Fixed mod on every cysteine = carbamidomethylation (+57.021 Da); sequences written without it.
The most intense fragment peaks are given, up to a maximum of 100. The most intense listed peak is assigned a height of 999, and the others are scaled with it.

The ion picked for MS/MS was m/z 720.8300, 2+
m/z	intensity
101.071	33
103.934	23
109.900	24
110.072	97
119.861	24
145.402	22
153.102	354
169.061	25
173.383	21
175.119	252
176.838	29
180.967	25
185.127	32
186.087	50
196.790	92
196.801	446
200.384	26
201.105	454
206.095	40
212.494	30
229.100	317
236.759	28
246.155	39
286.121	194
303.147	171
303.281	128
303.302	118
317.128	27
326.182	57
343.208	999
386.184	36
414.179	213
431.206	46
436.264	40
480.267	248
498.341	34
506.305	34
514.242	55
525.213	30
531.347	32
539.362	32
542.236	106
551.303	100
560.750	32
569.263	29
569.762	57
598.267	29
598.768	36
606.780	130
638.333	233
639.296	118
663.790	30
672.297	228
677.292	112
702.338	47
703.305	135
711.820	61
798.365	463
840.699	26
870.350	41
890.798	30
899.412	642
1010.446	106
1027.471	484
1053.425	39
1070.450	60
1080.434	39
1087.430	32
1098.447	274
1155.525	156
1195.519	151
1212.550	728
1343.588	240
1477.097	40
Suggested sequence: PMGQQTCSAHPAR
Confidence in the match: 0.90
Calculated monoisotopic mass: 1439.6398 Da
Matched intensity: 73%
Organism: Homo sapiens
Order not fixed by the main ion series: none
Fragment annotation: 101.071 = imm. Q, 110.072 = imm. H, 175.119 = y1, 186.087 = int GQ, 201.105 = a2, 229.100 = b2, 246.155 = y2, 286.121 = b3, 317.128 = int MGQ, 326.182 = y3-NH3, 343.208 = y3, 386.184 = a4, 414.179 = b4, 480.267 = y4, 514.242 = y9(2+), 525.213 = b5-NH3, 542.236 = b5, 551.303 = y5, 569.263 = y10-H2O(2+), 598.267 = y11-NH3(2+), 598.768 = y11-NH3(2+) isotope, 606.780 = y11(2+), 638.333 = y6, 663.790 = y12-NH3(2+), 672.297 = y12(2+), 711.820 = precursor-H2O(2+), 798.365 = y7, 899.412 = y8, 1010.446 = y9-NH3, 1027.471 = y9, 1070.450 = a10, 1080.434 = b10-H2O, 1098.447 = b10, 1155.525 = y10, 1212.550 = y11, 1343.588 = y12

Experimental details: Species sampled: Homo sapiens. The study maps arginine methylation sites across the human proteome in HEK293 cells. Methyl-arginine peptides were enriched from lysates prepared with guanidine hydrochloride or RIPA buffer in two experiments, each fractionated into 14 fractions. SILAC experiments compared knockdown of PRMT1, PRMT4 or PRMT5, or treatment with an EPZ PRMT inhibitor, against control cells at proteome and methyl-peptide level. Experimental condition: strain: HEK293; material: cells; extract: total proteome; method: SILAC labelling; fraction: 01. The spectra were recorded with HCD fragmentation.